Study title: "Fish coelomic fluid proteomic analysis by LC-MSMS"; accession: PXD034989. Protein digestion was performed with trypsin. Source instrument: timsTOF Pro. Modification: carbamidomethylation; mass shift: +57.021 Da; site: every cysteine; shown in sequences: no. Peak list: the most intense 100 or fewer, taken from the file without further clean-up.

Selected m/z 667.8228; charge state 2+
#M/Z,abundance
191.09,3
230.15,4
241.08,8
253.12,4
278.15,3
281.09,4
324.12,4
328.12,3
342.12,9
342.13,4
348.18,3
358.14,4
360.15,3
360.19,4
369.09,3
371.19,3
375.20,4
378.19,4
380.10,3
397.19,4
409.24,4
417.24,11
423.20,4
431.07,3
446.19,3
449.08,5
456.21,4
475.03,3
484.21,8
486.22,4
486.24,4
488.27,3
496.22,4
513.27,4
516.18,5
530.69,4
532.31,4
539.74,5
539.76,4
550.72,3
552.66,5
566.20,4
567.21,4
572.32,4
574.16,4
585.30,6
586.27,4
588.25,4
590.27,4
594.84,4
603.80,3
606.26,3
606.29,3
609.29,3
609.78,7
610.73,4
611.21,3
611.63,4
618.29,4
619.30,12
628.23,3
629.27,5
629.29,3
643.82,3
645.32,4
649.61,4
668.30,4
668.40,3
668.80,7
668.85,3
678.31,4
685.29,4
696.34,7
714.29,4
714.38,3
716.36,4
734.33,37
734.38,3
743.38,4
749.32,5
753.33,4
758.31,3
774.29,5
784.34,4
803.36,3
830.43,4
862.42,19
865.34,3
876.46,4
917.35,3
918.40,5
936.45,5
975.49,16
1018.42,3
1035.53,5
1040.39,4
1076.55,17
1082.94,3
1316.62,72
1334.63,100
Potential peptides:
  EETLKDSDLER, probability 0.99
Formula: C54H91N15O24; Error: -3.8 ppm; Explained intensity: 36%; Bond coverage: 7 of 10; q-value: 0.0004; Observed mass: 1333.631 Da
Annotated peaks: 1334.63: p, 734.33: y6, 862.42: y7, 1076.55: y9, 975.49: y8, 619.30: y5, 417.24: y3, 241.08: b2-H2O, 918.40: b8, 423.20: y7-NH3(2+), 342.13: b3-H2O, 803.36: b7, 446.19: internal-KDSD